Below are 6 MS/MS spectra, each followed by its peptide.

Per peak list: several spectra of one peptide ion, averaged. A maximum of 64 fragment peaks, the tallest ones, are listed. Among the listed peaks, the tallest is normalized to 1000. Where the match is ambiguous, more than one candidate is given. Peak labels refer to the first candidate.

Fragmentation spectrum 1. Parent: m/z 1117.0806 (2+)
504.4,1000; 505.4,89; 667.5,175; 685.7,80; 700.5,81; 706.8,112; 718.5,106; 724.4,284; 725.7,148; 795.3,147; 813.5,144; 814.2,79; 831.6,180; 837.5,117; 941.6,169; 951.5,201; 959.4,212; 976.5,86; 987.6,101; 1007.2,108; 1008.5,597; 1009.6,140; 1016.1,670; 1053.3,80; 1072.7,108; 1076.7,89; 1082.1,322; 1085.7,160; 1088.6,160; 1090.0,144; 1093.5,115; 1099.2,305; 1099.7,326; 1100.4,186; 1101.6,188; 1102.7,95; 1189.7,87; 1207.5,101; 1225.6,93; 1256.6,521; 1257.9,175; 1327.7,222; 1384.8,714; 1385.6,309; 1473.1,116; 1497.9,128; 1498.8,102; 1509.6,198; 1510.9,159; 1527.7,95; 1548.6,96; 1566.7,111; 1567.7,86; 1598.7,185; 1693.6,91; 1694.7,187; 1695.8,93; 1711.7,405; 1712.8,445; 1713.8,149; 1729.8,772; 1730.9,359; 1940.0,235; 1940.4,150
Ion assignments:
  504.4 y4
  1729.8 b17
  1384.8 y13
  1016.1 y19++
  1008.5 y9
  1256.6 y11
  1730.9 b17 M+1
  724.4 y6
  1940.0 b19
  1327.7 y12
  959.4 b10-H2O
  951.5 y8
  1509.6 b15
  1598.7 y15
  667.5 y5
  1009.6 y9 M+1
  1497.9 y14
  837.5 y7
  1566.7 b16
  1007.2 y19-H2O++
  1498.8 y14 M+1
  1207.5 b12-H2O
  1225.6 b12
  505.4 y4 M+1
  1567.7 b16 M+1
Matches:
* TTPSFTTLGAFTGNLGYPIFK - 0.99
PTMs: none
Theoretical neutral mass: 2232.1467 Da
Bonds covered: 13 of 20

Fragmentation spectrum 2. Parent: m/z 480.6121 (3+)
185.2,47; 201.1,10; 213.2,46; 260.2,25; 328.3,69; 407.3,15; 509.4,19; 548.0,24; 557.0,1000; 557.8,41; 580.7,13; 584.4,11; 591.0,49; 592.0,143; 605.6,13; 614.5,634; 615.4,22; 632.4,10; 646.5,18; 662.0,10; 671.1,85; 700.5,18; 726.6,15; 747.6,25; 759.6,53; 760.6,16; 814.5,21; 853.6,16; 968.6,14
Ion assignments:
  557.0 y10++
  614.5 y11++
  671.1 y12++
  328.3 b3
  591.0 b11++
  185.2 a2
  213.2 b2
  260.2 y2
  548.0 y10-H2O++
Matches:
* VIDPRVATNVDLK - 0.90
PTMs: none
Theoretical neutral mass: 1438.8144 Da
Bonds covered: 4 of 12

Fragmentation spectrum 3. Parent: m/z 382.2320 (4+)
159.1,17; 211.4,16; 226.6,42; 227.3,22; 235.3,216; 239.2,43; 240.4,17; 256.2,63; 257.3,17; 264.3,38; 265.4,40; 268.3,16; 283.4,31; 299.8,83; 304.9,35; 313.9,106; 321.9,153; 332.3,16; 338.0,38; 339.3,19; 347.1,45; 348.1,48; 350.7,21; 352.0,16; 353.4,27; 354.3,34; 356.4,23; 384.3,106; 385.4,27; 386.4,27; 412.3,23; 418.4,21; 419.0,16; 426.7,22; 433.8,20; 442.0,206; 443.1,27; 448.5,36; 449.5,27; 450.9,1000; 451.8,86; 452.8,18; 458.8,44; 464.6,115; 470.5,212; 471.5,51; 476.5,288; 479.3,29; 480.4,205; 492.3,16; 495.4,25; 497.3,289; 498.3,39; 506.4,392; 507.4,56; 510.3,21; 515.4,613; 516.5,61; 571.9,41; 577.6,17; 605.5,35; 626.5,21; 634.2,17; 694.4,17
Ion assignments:
  450.9 y7++
  515.4 y8++
  506.4 y8-H2O++
  497.3 b4
  476.5 y11+++
  442.0 y7-H2O++
  480.4 b4-NH3
  321.9 y5++
  384.3 b3
  313.9 b5++
  256.2 b2
  239.2 b2-NH3
  571.9 y9++
  498.3 b4 M+1
  479.3 b4-H2O
  385.4 b3 M+1
  386.4 y6++
  626.5 b5
Matches:
* VRQLEEELRILK - 0.99
PTMs: none
Theoretical neutral mass: 1524.8988 Da
Bonds covered: 7 of 11

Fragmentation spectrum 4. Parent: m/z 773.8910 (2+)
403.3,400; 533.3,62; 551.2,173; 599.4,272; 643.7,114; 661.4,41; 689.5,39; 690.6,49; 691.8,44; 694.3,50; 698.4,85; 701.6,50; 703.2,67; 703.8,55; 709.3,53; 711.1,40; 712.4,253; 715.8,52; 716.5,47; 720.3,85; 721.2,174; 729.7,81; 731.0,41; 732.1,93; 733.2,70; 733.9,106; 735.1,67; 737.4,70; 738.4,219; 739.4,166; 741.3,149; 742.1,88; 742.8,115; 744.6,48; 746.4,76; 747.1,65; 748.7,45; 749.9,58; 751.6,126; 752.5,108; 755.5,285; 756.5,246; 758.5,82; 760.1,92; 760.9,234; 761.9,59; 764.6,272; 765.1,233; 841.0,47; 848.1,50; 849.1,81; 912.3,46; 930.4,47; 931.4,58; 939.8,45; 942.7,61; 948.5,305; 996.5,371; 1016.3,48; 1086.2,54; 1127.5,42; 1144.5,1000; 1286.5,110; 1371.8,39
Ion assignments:
  1144.5 b11
  403.3 y4
  996.5 y10
  948.5 b9
  599.4 y6
  765.1 precursor-H2O++
  551.2 b5
  698.4 y7
  533.3 b5-H2O
  931.4 b9-NH3
  930.4 b9-H2O
  1127.5 b11-NH3
Matches:
* YATSQPSNVPVPSIS - 0.90
PTMs: none
Theoretical neutral mass: 1545.7675 Da
Bonds covered: 4 of 14

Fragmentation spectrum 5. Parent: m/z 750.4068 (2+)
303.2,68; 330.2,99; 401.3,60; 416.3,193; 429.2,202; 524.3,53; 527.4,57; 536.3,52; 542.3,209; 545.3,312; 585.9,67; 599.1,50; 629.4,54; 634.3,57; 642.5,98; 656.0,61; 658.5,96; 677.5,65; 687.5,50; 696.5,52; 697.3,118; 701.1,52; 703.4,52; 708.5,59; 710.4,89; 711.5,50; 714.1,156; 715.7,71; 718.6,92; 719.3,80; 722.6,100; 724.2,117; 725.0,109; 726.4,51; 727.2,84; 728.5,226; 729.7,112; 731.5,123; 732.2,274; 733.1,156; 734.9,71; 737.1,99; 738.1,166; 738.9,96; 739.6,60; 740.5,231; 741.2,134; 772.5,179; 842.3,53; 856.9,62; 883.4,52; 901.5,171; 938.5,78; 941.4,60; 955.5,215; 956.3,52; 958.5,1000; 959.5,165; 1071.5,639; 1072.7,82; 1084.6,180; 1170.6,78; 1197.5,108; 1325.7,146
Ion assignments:
  958.5 y8
  1071.5 y9
  545.3 y4
  728.5 b7
  955.5 b9
  542.3 b5
  429.2 b4
  416.3 y3
  1084.6 b10
  772.5 y6
  901.5 y7
  959.5 y8 M+1
  1325.7 b12
  1197.5 b11
  330.2 b3
  642.5 y11++
  658.5 y5
  710.4 b7-H2O
  1072.7 y9 M+1
  1170.6 y10
  938.5 b9-NH3
  303.2 y2
  585.9 y10++
  941.4 y8-NH3
  401.3 a4
  842.3 b8
  524.3 b5-H2O
  536.3 y9++
  883.4 y7-H2O
  711.5 b7-H2O M+1
Matches:
* TDLVIGENIELQR - 0.99
PTMs: none
Theoretical neutral mass: 1498.7991 Da
Bonds covered: 11 of 12

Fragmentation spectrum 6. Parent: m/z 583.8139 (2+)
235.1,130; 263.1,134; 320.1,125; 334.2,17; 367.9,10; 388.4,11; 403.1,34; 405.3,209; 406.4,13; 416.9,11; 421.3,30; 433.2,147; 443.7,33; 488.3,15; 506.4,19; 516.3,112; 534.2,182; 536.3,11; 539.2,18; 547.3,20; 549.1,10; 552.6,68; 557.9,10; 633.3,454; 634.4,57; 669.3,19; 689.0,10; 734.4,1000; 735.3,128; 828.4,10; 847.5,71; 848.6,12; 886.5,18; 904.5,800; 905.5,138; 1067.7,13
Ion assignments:
  734.4 y6
  904.5 y8
  633.3 y5
  405.3 a4
  534.2 b5 or y9++
  433.2 b4
  905.5 y8 M+1
  263.1 b2
  235.1 a2
  735.3 y6 M+1
  320.1 b3
  516.3 b5-H2O
  847.5 y7
  634.4 y5 M+1
  403.1 y3-H2O
  443.7 y8-H2O++
  421.3 y3
  848.6 y7 M+1
  536.3 y4
Matches:
* VYGITPDFVR - 0.99
PTMs: none
Theoretical neutral mass: 1165.6132 Da
Bonds covered: 6 of 9

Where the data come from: Species sampled: Schizosaccharomyces pombe. These are CID spectra. Fragment m/z values are accurate only to about 0.5.